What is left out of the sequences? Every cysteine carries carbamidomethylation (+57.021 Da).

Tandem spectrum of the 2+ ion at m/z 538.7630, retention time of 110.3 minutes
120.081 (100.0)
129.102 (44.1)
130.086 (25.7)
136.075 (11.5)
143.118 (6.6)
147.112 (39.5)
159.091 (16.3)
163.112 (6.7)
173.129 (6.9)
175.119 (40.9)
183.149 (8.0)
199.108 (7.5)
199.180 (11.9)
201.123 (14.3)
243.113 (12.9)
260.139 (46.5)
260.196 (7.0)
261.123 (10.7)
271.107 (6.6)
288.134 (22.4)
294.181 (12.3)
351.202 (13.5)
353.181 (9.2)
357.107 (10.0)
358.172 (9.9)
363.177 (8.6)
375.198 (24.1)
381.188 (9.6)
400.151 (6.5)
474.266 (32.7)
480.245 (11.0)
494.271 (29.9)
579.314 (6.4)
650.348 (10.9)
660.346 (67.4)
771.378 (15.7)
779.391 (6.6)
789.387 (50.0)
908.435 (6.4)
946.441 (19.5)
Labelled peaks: y1 +R = 175.12 | y3 +AE = 375.20 | y4 +V = 474.27 | y5 +W = 660.35 | y6 +E = 789.39 | b2 +[Delta:H(2)C(2)]-NF = 288.13 | y3-NH3 = 358.17 | y6-H2O = 771.38 | b2-NH3 = 271.11 | b3-NH3 = 400.15 | a2 = 260.14 | imm. F = 120.08 | imm. W = 159.09
Putative IDs:
1. [Delta:H(2)C(2)]-NFEWVAER (medium)
Measured neutral mass: 1075.511 Da

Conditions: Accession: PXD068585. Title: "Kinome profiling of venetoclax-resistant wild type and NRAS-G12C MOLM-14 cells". The biological material was derived from Homo sapiens. The study asks how acute myeloid leukemia cells become resistant to venetoclax and gilteritinib, with RAS pathway stimulation as the suspected cause. Kinome profiling by multiplexed kinase inhibitor bead enrichment compared MOLM-14 cells with wild type or G12C-mutant NRAS, either treatment-naive or venetoclax resistant. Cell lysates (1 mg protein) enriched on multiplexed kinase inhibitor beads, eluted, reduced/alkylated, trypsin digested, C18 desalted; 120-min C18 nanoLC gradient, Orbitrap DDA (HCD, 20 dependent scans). The sample: strain: MOLM-14; material: cells; genotype: NRAS G12C; extract: multiplexed kinase inhibitor bead enrichment. Proteolysis was carried out with trypsin. For these measurements the instrument was Q Exactive HF and fragmentation was done by HCD.